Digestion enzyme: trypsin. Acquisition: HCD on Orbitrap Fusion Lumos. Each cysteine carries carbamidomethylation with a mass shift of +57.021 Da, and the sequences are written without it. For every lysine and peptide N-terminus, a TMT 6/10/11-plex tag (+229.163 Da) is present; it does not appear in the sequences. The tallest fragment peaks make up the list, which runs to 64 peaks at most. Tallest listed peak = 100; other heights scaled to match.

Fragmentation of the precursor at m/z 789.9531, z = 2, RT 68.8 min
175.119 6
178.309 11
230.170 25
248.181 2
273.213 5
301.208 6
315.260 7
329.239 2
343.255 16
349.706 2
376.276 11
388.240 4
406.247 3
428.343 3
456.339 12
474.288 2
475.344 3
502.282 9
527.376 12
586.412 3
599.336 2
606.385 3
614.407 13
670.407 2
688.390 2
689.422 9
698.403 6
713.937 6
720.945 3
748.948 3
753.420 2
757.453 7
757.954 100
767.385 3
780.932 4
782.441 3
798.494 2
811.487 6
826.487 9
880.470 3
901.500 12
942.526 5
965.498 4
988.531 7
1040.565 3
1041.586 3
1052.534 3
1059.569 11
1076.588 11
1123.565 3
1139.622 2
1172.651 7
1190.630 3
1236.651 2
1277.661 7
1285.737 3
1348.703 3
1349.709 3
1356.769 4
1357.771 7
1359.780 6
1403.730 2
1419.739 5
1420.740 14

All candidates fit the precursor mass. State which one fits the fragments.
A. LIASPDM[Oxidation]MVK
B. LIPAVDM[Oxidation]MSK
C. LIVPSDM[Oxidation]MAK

The answer is A. Tally of matched b and y ions: 13 for A, 5 for B and 5 for C.

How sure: 0.95
Not ruled out: LIASPDMM[Oxidation]VK (confidence 0.05)
Marked peaks for the leading candidate: 230.17 (intact tag), 315.26 (a_1), 343.26 (b_1), 376.28 (y_1), 428.34 (a_2), 456.34 (b_2), 475.34 (y_2), 527.38 (b_3), 586.41 (a_4), 606.39 (y_3), 614.41 (b_4), 689.42 (y_4-CH4SO), 753.42 (y_4), 757.95 (precursor-CH4SO^2), 798.49 (a_6), 826.49 (b_6), 901.50 (y_6-CH4SO), 965.50 (y_6), 988.53 (y_7-CH4SO), 1040.57 (b_8-CH4SO), 1052.53 (y_7), 1059.57 (y_8-CH4SO), 1123.57 (y_8), 1172.65 (y_9-CH4SO), 1236.65 (y_9)
Looks chimeric with: ASNPVIMVQAYR (2+), giving 175.12 (y_1), 388.24 (b_2), 502.28 (b_3), 599.34 (b_4), 698.40 (b_5), 767.39 (y_6), 811.49 (b_6), 880.47 (y_7), 942.53 (b_7), 1076.59 (y_9), 1190.63 (y_10), 1277.66 (y_11)